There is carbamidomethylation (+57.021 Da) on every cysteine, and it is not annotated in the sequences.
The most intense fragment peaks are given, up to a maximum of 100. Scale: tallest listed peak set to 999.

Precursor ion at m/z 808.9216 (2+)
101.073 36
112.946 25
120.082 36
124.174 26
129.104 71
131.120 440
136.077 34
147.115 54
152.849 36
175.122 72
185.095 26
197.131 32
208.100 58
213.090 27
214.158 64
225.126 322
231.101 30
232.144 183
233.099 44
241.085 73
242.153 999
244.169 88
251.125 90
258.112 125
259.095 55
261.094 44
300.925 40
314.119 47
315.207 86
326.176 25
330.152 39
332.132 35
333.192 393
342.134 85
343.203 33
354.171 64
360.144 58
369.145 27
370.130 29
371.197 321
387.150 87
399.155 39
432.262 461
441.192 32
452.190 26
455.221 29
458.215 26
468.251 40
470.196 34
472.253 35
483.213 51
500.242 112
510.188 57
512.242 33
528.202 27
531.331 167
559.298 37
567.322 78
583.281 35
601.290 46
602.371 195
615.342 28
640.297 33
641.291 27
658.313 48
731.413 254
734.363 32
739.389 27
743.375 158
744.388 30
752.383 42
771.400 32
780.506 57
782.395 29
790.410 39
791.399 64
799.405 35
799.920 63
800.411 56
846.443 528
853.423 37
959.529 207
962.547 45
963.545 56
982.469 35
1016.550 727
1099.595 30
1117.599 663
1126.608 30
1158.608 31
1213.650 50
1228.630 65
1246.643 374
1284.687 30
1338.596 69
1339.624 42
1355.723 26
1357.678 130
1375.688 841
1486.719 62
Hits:
#1 LQEETGLDEAVVTGR - 0.99
Mods: none; Molecular formula: C67H113N19O27; Calculated monoisotopic mass: 1615.8053 Da; Precursor error: +14.4 ppm; Intensity explained: 75%; Cleavages seen: 14 of 14; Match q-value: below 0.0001; Protein match: Acetyl-coenzyme A carboxylase carboxyl transferase subunit beta (accD, A0AAW8REC1); Location: 102-116; Organism: Carnobacterium divergens; Measured neutral mass: 1615.829 Da; Order not shown by the fragments: none
Fragment assignments: 175.122 (y1), 232.144 (y2), 333.192 (y3), 432.262 (y4), 531.331 (y5), 602.371 (y6), 731.413 (y7), 846.443 (y8), 959.529 (y9), 1016.550 (y10), 1117.599 (y11), 559.298 (y11 2+), 1246.643 (y12), 1375.688 (y13), 752.383 (y14 2+), 242.153 (b2), 371.197 (b3), 500.242 (b4), 601.290 (b5), 658.313 (b6), 771.400 (b7), 1099.595 (y11-H2O), 1228.630 (y12-H2O), 1357.678 (y13-H2O), 1486.719 (y14-NH3), 743.375 (y14-H2O 2+), 225.126 (b2-NH3), 354.171 (b3-NH3), 483.213 (b4-NH3), 583.281 (b5-H2O), 640.297 (b6-H2O), 641.291 (b6-NH3), 214.158 (a2), 343.203 (a3), 799.920 (p-H2O 2+), 800.411 (p-NH3 2+), 213.090 (int. ET-H2O), 231.101 (int. ET), 241.085 (int. EE-H2O), 258.112 (int. QE), 259.095 (int. EE), 342.134 (int. EET-H2O), 360.144 (int. EET), 101.073 (Q immonium)

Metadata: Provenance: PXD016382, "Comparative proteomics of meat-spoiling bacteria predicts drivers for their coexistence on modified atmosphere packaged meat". Recorded for this sample: material: bacterial cells; medium: meat simulation medium; time: exponential growth phase. Protease used: trypsin. The measurements used Q Exactive HF-X as the mass spectrometer and HCD for fragmentation.